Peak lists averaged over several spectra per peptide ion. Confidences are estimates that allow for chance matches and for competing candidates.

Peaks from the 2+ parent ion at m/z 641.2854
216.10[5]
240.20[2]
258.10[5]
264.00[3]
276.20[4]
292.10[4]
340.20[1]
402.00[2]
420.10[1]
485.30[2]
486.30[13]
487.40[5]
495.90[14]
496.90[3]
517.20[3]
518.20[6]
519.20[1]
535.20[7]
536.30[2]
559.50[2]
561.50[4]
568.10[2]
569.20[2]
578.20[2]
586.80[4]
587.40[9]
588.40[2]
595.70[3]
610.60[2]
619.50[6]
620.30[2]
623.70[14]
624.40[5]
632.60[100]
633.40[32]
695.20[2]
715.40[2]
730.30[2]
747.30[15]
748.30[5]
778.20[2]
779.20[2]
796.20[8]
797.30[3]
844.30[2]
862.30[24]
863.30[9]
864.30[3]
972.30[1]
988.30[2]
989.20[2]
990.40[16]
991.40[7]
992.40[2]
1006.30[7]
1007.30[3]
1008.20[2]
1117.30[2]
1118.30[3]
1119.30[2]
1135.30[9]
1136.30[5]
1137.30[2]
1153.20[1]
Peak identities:
m/z 276.20: y2 +EK
m/z 486.30: y4 +PI
m/z 587.40: y5 +T
m/z 747.30: y6 +C(cam)
m/z 862.30: y7 +D
m/z 990.40: y8 +K
m/z 495.90: y8(2+)
m/z 292.10: b2 +C(cam)M
m/z 535.20: b4 +KD
m/z 695.20: b5 +C(cam)
m/z 796.20: b6 +T
m/z 1006.30: b8 +PI
m/z 1135.30: b9 +E
m/z 258.10: y2-18
m/z 844.30: y7-18
m/z 517.20: b4-18
m/z 518.20: b4-17
m/z 778.20: b6-18
m/z 988.30: b8-18
m/z 989.20: b8-17
m/z 1117.30: b9-18
m/z 1118.30: b9-17
m/z 264.00: a2
m/z 632.60: prec-18(2+)
m/z 487.40: y4 iso1
m/z 519.20: b4-17 iso1
m/z 536.30: b4 iso1
m/z 588.40: y5 iso1
m/z 748.30: y6 iso1
m/z 797.30: b6 iso1
m/z 863.30: y7 iso1
m/z 991.40: y8 iso1
m/z 1007.30: b8 iso1
m/z 1119.30: b9-17 iso1
m/z 1136.30: b9 iso1
Proposed peptides:
  C(cam)MKDC(cam)TPIEK (99%)
Chemical formula: C51H88N14O18S3
Source protein: Vitellogenin-1 (VTG1, P87498)
Position in protein: 1852-1861
Order taken from the database: C1-M2, P7-I8

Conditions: Sample origin: Gallus gallus. Dissociation method: CID. Expect fragment mass errors of up to 0.5 m/z.